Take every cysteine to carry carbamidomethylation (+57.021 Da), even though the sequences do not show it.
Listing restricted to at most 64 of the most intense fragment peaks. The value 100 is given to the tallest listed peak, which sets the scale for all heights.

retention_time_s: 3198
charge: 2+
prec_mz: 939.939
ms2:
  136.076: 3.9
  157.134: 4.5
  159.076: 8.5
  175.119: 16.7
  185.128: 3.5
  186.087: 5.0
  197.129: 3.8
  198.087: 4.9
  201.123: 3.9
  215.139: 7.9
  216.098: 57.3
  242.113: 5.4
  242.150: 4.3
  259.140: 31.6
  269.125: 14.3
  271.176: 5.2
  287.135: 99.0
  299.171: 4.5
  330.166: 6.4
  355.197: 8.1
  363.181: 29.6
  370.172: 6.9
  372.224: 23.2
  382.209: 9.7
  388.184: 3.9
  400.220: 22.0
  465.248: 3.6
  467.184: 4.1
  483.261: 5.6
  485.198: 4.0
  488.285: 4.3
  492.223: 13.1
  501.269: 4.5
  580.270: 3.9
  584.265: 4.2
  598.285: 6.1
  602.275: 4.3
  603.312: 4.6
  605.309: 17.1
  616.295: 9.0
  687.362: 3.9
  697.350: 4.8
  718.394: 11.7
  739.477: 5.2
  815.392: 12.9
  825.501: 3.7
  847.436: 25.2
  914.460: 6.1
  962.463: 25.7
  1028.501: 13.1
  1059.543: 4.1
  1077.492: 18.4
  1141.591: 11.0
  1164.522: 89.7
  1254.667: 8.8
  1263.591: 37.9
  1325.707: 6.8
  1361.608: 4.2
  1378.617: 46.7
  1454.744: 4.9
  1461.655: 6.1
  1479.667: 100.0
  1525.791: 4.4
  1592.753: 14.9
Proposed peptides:
1) TGGAITDVSDDEILEGMR, probability 99%
Mods: none; Theoretical neutral mass: 1877.8677 Da; Share of listed intensity explained: 83%; Cleavages seen: 15 of 17; Species: Frankia alni; Measured neutral mass: 1877.863 Da; Order not shown by the fragments: T1-G2, G16-M17
Fragment annotation: 175.119: y1, 363.181: y3, 492.223: y4, 605.309: y5, 718.394: y6, 847.436: y7, 962.463: y8, 1077.492: y9, 1164.522: y10, 1263.591: y11, 1378.617: y12, 1479.667: y13, 1592.753: y14, 159.076: b2, 216.098: b3, 287.135: b4, 400.220: b5, 501.269: b6, 616.295: b7, 1461.655: y13-H2O, 198.087: b3-H2O, 269.125: b4-H2O, 382.209: b5-H2O, 483.261: b6-H2O, 598.285: b7-H2O, 697.350: b8-H2O, 259.140: a4, 372.224: a5, 157.134: int(AI-CO), 185.128: int(AI), 186.087: int(GGA), 197.129: int(IT-H2O), 215.139: int(IT), 242.150: int(GAI), 299.171: int(GGAI), 330.166: int(ITD)

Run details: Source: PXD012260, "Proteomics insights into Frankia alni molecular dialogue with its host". Taxonomy: Frankia alni ACN14a. Sample details: strain: ACN14a. Digestion of the proteins employed trypsin. Recorded on Q Exactive.